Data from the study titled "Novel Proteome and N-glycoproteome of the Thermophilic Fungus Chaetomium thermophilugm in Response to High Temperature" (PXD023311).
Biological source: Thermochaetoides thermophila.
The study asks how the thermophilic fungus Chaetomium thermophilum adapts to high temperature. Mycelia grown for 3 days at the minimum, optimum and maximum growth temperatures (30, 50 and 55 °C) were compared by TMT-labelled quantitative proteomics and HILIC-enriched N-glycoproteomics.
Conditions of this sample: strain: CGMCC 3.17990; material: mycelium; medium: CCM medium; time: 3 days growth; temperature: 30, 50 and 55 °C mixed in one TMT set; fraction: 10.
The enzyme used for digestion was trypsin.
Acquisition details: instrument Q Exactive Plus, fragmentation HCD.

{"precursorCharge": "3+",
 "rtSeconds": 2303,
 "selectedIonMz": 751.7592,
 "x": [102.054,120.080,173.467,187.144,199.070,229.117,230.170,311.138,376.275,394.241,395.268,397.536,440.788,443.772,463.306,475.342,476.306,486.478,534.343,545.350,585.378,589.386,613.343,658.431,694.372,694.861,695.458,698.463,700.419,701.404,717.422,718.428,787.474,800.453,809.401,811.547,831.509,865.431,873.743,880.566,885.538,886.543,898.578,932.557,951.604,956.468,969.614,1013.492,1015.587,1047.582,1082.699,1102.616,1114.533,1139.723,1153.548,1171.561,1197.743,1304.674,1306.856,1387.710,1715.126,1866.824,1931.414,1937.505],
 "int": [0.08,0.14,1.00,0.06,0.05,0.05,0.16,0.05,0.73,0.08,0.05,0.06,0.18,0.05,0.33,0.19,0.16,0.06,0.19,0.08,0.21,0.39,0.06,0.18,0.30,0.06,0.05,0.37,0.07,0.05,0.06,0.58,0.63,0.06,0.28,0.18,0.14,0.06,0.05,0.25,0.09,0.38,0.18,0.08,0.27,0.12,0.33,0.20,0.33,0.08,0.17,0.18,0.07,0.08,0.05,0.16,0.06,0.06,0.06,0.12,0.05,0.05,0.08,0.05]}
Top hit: (tmt)-LLELLSALGTGFDC(cam)ASK(tmt) (prob. 0.90)
Theoretical neutral mass: 2252.2492 Da | Share of listed intensity explained: 44% | Taxon: Chaetomium thermophilum | Measured neutral mass: 2252.256 Da | Order not shown by the fragments: L1-E3
Peak annotations:
- y1, 376.275
- y2, 463.306
- y3, 534.343
- y4, 694.372
- y5, 809.401
- y6, 956.468
- y7, 1013.492
- y8, 1114.533
- y9, 1171.561
- b3, 585.378
- b4, 698.463
- b5, 811.547
- b6, 898.578
- b7, 969.614
- b8, 1082.699
- b9, 1139.723
- y9-H2O, 1153.548
- b6-H2O, 880.566
- b7-H2O, 951.604
- imm E, 102.054
- imm F, 120.080
- intact tag, 230.170